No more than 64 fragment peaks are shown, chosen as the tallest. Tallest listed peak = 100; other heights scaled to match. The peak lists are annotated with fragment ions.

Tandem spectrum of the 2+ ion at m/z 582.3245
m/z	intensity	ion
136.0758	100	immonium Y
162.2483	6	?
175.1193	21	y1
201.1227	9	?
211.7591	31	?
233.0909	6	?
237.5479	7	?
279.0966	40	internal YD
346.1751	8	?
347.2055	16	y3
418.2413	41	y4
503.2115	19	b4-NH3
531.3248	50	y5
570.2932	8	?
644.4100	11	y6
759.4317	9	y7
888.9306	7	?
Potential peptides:
- QLYDILAATR (very strong, 99%)
Calculated mass: 1162.6346 Da | Bonds covered: 6 of 9 | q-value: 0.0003 | Protein: Phasin (PHA-granule associated protein) (phaP4, Q0JZM1) | Residues: 86-95 | Protein's organism: Cupriavidus necator | Precursor neutral mass: 1162.634 Da | Stretches of unproven order: Q1-Y3, A8-T9

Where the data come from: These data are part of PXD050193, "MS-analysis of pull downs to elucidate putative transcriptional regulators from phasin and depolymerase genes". The sample comes from Cupriavidus necator H16. The sample: strain: Re2058/pCB113 (derived from H16); material: promoter pull-down eluate from crude protein extract; medium: mineral salts medium with canola oil and urea; treatment: promoter DNA pull-down. Proteins were digested with trypsin. Mass spectrometer used: Q Exactive HF. Fragments with a clear isotope pattern were recalculated as singly charged ions.